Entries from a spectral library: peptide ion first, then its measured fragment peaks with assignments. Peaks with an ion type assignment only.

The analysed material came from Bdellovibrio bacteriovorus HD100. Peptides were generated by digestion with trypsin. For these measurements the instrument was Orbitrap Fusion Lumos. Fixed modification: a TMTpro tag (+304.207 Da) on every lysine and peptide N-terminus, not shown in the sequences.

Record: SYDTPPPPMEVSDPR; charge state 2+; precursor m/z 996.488
[175.119,69] = y1
[254.160,21] = y2-H2O
[255.145,65] = y2-NH3
[272.171,999] = y2
[305.214,26] = whole tag
[364.251,13] = a1
[392.245,72] = b1
[527.312,15] = a2
[555.309,23] = b2
[649.300,20] = internal-PPPPME
[670.336,227] = b3
[743.389,24] = a4
[753.372,41] = b4-H2O
[771.383,159] = b4
[850.430,24] = b5-H2O
[868.437,44] = b5
[930.430,12] = y8
[1027.486,26] = y9
[1124.538,25] = y10
[1221.591,74] = y11
[1222.593,108] = y11 isotope
[1322.635,51] = y12
[1323.641,67] = y12 isotope
[1720.806,24] = b13
ID confidence: firm, 99%

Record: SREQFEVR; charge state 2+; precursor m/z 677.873
[175.119,154] = y1
[257.161,17] = y2-NH3
[274.187,392] = y2
[403.228,15] = y3
[476.760,13] = b5++
[482.254,11] = y7++
[541.283,76] = b6++
[548.347,21] = b2
[550.295,12] = y4
[590.818,30] = b7++
[660.357,41] = b3-NH3
[668.868,166] = p-H2O++
[669.360,999] = p-NH3++
[788.421,38] = b4-NH3
[789.388,17] = y6-H2O
[805.451,14] = b4
[807.396,38] = y6
[935.492,23] = b5-NH3
[952.517,19] = b5
[1053.564,175] = a6
[1064.532,45] = b6-NH3
[1081.559,398] = b6
ID confidence: firm, 99%